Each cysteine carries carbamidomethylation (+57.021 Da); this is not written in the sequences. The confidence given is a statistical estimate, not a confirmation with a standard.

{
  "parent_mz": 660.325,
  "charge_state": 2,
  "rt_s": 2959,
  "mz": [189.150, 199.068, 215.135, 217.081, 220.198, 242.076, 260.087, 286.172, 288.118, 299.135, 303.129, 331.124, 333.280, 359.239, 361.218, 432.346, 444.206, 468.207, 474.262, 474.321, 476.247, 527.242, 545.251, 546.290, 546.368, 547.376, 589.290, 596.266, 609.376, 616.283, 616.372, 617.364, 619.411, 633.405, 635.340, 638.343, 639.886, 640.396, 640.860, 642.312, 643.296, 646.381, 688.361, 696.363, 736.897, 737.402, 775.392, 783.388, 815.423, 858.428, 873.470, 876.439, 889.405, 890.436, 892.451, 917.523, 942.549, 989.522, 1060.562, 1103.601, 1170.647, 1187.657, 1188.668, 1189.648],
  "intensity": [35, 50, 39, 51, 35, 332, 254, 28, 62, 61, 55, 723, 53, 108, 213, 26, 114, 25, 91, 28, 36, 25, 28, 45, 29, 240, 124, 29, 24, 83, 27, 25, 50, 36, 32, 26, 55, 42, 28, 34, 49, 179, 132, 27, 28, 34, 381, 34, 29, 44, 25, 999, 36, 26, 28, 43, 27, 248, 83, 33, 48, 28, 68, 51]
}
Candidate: (+43.01)-SEAITSVDDAIR
Chance of being right: 0.99
Elemental formula: C53H90N16O23
Monoisotopic mass: 1318.6365 Da
Explained intensity: 62%
Order taken from the database: S1-E2, A10-R12
Annotated peaks:
242.08,b2-H2O
260.09,b2
303.13,a3
331.12,b3
359.24,y3
444.21,b4
474.26,y4
527.24,b5-H2O
545.25,b5
589.29,y5
688.36,y6
775.39,y7
858.43,y8-H2O
876.44,y8
989.52,y9
1060.56,y10

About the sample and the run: Origin (species): Homo sapiens. Experimental condition: strain: BT-474; material: cultured breast cancer cells; extract: full proteome, hydrophilic strong anion exchange fractionation; fraction: 12. Cleaved with trypsin. Dissociation method: HCD.